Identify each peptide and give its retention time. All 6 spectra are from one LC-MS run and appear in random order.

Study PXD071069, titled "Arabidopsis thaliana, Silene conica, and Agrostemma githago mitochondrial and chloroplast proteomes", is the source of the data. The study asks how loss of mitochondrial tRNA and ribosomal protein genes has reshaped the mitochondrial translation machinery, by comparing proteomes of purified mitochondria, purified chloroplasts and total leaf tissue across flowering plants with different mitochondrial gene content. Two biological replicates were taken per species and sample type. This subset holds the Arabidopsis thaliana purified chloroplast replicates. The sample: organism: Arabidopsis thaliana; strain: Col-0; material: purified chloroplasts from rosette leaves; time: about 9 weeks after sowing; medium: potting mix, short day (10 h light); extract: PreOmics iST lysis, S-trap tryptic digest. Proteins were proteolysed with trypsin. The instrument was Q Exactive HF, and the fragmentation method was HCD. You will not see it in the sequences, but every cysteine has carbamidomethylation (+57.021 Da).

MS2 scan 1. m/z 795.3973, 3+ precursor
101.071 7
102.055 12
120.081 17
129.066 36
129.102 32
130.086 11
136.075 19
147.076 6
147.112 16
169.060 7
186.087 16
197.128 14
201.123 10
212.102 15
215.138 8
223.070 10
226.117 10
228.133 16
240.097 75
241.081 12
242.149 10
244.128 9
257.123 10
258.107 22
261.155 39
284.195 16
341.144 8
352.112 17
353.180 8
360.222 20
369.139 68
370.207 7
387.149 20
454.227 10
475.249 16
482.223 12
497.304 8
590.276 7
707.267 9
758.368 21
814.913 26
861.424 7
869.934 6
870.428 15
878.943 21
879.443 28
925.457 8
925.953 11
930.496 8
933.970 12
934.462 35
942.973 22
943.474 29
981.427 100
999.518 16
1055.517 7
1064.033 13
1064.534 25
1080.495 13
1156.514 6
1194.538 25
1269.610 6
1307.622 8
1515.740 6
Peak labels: 101.071: Q immonium | 102.055: a_1 | 129.102: y_1-H2O | 130.086: y_1-NH3 | 147.112: y_1 | 228.133: internal LN | 240.097: b_2-H2O | 241.081: b_2-NH3 | 242.149: internal IQ | 244.128: y_2-NH3 | 257.123: internal QQ | 258.107: b_2 | 261.155: y_2 | 360.222: y_3 | 369.139: b_3-H2O | 370.207: internal IQQ | 387.149: b_3 | 475.249: y_4 | 482.223: b_4-H2O | 590.276: y_5 | 758.368: y_13²⁺ | 814.913: y_14²⁺ | 869.934: y_15-H2O²⁺ | 870.428: y_15-NH3²⁺ | 878.943: y_15²⁺ | 879.443: y_15²⁺ 13C | 930.496: y_8 | 933.970: y_16-H2O²⁺ | 934.462: y_16-NH3²⁺ | 942.973: y_16²⁺ | 943.474: y_16²⁺ 13C | 999.518: y_17²⁺ | 1055.517: y_18-NH3²⁺ | 1064.033: y_18²⁺ | 1064.534: y_18²⁺ 13C | 1515.740: y_13
Leading candidate: EQEIQQLNENLDRALDDVNK, 0.99
RT: 114.5 min

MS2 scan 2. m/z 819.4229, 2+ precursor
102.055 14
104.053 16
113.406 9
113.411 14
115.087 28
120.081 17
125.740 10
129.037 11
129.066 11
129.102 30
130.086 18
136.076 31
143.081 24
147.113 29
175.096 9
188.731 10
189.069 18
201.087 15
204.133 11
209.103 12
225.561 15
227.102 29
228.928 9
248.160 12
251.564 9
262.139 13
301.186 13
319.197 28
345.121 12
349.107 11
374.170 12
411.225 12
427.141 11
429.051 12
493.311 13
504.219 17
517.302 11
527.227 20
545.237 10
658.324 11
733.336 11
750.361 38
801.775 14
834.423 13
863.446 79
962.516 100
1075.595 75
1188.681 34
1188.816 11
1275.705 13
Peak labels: 102.055: E immonium | 104.053: M immonium | 129.102: y_1-H2O | 130.086: y_1-NH3 | 147.113: y_1 | 189.069: b_2 | 301.186: y_3-H2O | 319.197: y_3 | 345.121: b_4-H2O | 545.237: b_6-H2O | 658.324: b_7-H2O | 733.336: y_7-NH3 | 750.361: y_7 | 863.446: y_8 | 962.516: y_9 | 1075.595: y_10 | 1188.681: y_11 | 1275.705: y_12
Leading candidate: MGSSSLIVLNSTETAK, 0.99
RT: 80.1 min

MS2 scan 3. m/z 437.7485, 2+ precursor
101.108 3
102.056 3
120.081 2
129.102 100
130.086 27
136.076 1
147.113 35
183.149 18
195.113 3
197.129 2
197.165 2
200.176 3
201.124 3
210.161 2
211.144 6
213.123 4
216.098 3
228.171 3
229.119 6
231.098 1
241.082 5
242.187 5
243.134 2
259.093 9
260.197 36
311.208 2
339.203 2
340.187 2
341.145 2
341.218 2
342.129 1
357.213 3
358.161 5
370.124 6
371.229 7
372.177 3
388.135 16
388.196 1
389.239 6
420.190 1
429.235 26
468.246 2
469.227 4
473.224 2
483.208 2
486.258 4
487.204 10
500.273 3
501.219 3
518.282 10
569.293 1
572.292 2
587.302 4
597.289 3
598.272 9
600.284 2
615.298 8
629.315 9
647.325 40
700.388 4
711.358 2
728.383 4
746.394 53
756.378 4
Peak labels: 101.108: a_1 | 102.056: E immonium | 129.102: y_1-H2O | 130.086: y_1-NH3 | 147.113: y_1 | 200.176: a_2 | 201.124: internal VE-CO | 210.161: b_2-H2O | 211.144: b_2-NH3 | 228.171: b_2 | 229.119: internal VE | 231.098: internal EE-CO | 241.082: internal EE-H2O | 242.187: y_2-H2O | 243.134: internal EL | 259.093: internal EE | 260.197: y_2 | 339.203: b_3-H2O | 340.187: b_3-NH3 | 357.213: b_3 | 358.161: internal VEE | 370.124: internal EEE-H2O | 371.229: y_3-H2O | 372.177: internal EEL | 388.135: internal EEE | 389.239: y_3 | 429.235: precursor-NH3²⁺ | 468.246: b_4-H2O | 469.227: b_4-NH3 | 486.258: b_4 | 487.204: internal VEEE | 500.273: y_4-H2O | 501.219: internal EEEL | 518.282: y_4 | 587.302: a_5 | 597.289: b_5-H2O | 598.272: b_5-NH3 | 615.298: b_5 | 629.315: y_5-H2O | 647.325: y_5 | 700.388: a_6 | 711.358: b_6-NH3 | 728.383: b_6 | 746.394: y_6
Leading candidate: KVEEELK, 0.99
RT: 10.1 min

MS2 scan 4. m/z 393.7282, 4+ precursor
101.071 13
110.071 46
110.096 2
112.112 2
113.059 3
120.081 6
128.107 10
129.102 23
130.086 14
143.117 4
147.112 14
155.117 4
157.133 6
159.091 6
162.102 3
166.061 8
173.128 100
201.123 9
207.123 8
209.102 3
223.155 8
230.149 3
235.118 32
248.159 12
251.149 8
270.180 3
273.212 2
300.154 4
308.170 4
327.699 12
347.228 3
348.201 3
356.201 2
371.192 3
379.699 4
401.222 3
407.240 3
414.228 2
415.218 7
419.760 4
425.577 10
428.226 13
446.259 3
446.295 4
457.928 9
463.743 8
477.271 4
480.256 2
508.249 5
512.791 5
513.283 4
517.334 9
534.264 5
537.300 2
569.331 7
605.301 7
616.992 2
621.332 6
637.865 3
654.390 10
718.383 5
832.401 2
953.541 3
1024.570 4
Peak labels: 110.071: H immonium | 129.102: y_1-H2O | 130.086: y_1-NH3 | 147.112: y_1 | 173.128: a_2 | 201.123: b_2 | 207.123: internal PH-CO | 209.102: internal HA | 223.155: internal HL-CO | 230.149: y_2-H2O | 235.118: internal PH | 248.159: y_2 | 251.149: internal HL | 270.180: a_3 | 300.154: internal LAD | 308.170: internal HAV | 327.699: y_6²⁺ | 347.228: y_3 | 348.201: internal PHL | 371.192: internal LADA | 407.240: internal HAVV | 419.760: y_8²⁺ | 425.577: y_12³⁺ | 446.295: y_4 | 457.928: y_13³⁺ | 477.271: y_9²⁺ | 512.791: y_10²⁺ | 517.334: y_5 | 534.264: internal PHLAD | 569.331: y_11²⁺ | 605.301: internal PHLADA | 637.865: y_12²⁺ | 654.390: y_6 | 953.541: y_9 | 1024.570: y_10
Leading candidate: TVPHLADAIHAVVTK, 0.99
RT: 98.3 min

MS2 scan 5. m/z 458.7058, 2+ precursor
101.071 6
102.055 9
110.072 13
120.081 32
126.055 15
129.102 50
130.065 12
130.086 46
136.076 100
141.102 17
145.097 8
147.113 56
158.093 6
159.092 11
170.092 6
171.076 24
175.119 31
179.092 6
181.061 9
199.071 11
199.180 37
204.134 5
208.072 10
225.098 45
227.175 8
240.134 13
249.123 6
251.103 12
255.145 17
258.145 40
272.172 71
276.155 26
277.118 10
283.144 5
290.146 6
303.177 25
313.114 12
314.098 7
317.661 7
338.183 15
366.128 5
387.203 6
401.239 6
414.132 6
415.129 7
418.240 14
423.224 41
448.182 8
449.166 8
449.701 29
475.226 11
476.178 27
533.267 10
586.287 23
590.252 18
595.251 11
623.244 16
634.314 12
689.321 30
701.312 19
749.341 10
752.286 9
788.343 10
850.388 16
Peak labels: 101.071: a_1 | 102.055: E immonium | 120.081: F immonium | 129.102: y_1-H2O | 130.086: y_1-NH3 | 136.076: Y immonium | 147.113: y_1 | 199.071: b_2-NH3 | 249.123: internal FE-CO | 258.145: y_2-H2O | 276.155: y_2 | 277.118: internal FE | 313.114: b_3-H2O | 314.098: b_3-NH3 | 366.128: internal SDY | 423.224: y_3 | 449.701: precursor-H2O²⁺ | 476.178: b_4-H2O | 586.287: y_4 | 623.244: b_5-H2O | 701.312: y_5 | 752.286: b_6-H2O | 788.343: y_6
Leading candidate: QSDYFEK, 0.99
RT: 21.9 min

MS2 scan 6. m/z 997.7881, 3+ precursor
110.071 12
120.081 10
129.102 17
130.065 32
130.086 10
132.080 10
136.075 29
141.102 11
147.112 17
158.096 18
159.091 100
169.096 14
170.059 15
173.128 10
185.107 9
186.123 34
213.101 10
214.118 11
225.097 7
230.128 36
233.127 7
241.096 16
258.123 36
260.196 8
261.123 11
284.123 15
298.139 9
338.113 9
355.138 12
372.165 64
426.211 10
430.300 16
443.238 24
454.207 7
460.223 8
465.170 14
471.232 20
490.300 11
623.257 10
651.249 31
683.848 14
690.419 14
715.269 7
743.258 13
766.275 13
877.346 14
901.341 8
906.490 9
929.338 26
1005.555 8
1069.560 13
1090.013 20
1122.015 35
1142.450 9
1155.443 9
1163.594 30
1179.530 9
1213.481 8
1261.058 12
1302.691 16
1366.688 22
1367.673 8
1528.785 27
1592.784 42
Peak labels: 110.071: H immonium | 129.102: y_1-H2O | 130.086: y_1-NH3 | 136.075: Y immonium | 141.102: internal PA-CO | 147.112: y_1 | 159.091: W immonium | 169.096: internal PA | 186.123: internal NV-CO | 214.118: internal NV | 230.128: a_2 | 258.123: b_2 | 260.196: y_2 | 298.139: internal EPA | 355.138: b_3-NH3 | 372.165: b_3 | 430.300: y_4 | 443.238: a_4 | 454.207: b_4-NH3 | 465.170: internal PDDH | 471.232: b_4 | 651.249: internal PDDHW | 683.848: y_12²⁺ | 690.419: y_6 | 906.490: y_8 | 1005.555: y_9-CH4SO | 1069.560: y_9 | 1090.013: y_19-CH4SO²⁺ | 1122.015: y_19²⁺ | 1179.530: y_20²⁺ | 1213.481: b_10 | 1261.058: y_21²⁺ | 1302.691: y_12-CH4SO | 1366.688: y_12 | 1528.785: y_14-CH4SO | 1592.784: y_14
Leading candidate: WANVYDPDDHWPEPAEYTDM[+15.9949]IGLLK, 0.99
RT: 120.7 min